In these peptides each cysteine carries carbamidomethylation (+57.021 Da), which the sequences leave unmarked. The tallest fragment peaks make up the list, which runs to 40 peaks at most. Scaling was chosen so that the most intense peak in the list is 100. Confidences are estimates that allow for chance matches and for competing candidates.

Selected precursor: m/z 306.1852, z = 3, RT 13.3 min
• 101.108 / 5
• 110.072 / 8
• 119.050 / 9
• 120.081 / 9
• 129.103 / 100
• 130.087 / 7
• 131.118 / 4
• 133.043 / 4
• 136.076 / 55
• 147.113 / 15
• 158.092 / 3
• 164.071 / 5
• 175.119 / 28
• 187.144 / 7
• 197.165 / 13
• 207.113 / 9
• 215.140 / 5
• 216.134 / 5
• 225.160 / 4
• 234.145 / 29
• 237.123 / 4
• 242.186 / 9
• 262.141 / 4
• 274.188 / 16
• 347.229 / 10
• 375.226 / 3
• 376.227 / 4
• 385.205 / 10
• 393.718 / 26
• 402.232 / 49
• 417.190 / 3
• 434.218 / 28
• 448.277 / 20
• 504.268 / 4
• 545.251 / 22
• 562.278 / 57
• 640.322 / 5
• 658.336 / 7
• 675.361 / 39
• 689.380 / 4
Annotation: 175.119: y1; 274.188: y2; 434.218: y3; 562.278: y4; 675.361: y5; 402.232: y6^2; 242.186: b2; 158.092: y1-17; 417.190: y3-17; 545.251: y4-17; 658.336: y5-17; 393.718: y6-17^2; 225.160: b2-17; 101.108: K immonium; 133.043: C(cam) immonium
Peptide matches:
- LKIQCVR, confident
Elemental formula: C39H73N13O10S; Error: +1.5 ppm; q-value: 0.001; Organism: Homo sapiens; Residues whose order the peaks leave open: none

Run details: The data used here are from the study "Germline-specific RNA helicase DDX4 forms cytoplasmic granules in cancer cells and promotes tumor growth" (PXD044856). Taxon: Homo sapiens. Recorded for this sample: treatment: anti-DDX4 immunoprecipitation; extract: immunoprecipitate. Proteins were proteolysed with trypsin. Fragmentation was carried out by HCD, with LTQ Orbitrap Elite as the instrument.